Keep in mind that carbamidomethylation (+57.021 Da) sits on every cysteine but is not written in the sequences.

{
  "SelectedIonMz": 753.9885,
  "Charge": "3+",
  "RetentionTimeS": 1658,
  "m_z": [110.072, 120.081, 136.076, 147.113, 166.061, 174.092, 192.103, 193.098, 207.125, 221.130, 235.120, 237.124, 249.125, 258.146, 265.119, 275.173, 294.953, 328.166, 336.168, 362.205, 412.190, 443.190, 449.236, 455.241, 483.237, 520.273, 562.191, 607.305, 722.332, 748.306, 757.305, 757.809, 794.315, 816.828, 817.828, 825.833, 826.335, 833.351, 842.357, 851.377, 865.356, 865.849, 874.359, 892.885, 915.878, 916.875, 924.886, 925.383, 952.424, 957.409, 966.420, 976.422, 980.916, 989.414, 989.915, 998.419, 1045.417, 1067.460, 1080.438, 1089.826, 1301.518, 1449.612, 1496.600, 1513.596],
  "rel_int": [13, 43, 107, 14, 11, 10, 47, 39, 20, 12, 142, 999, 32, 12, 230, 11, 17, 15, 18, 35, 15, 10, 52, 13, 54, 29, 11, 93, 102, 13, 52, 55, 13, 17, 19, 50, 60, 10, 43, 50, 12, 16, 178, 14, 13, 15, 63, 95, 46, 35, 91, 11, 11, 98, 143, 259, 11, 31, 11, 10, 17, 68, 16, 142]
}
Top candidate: TYFTPHPDSM(ox)DTEDSASSQK
Estimated confidence: almost certain, 99%
Chemical formula: C94H138N24O39S; Share of listed intensity explained: 92%; Bonds covered: 16 of 19; Source protein: Centrosomal protein of 72 kDa (CEP72, Q9P209); Protein positions: 295-314
Ion assignments: 110.072 = imm(H) | 120.081 = imm(F) | 136.076 = imm(Y) | 147.113 = y1 | 207.125 = int(PH-CO) | 221.130 = int(FT-CO) | 235.120 = int(PH) | 237.124 = a2 | 249.125 = int(FT) | 258.146 = y2-NH3 | 265.119 = b2 | 275.173 = y2 | 336.168 = int(TPH) | 362.205 = y3 | 412.190 = b3 | 449.236 = y4 | 483.237 = int(FTPH) | 520.273 = y5 | 607.305 = y6 | 722.332 = y7 | 748.306 = precursor-NH3³⁺ | 757.305 = y14²⁺ | 757.809 = y14²⁺+i | 816.828 = y15-H2O²⁺ | 825.833 = y15²⁺ | 826.335 = y15²⁺+i | 842.357 = y16-CH4SO²⁺ | 851.377 = y8 | 865.356 = y16-H2O²⁺ | 865.849 = y16-NH3²⁺ | 874.359 = y16²⁺ | 892.885 = y17-CH4SO²⁺ | 915.878 = y17-H2O²⁺ | 924.886 = y17²⁺ | 925.383 = y17²⁺+i | 952.424 = y9 | 966.420 = y18-CH4SO²⁺ | 989.414 = y18-H2O²⁺ | 989.915 = y18-NH3²⁺ | 998.419 = y18²⁺ | 1067.460 = y10 | 1301.518 = y12 | 1449.612 = y14-CH4SO | 1513.596 = y14

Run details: The analysed material came from Homo sapiens. The fragments were produced by HCD.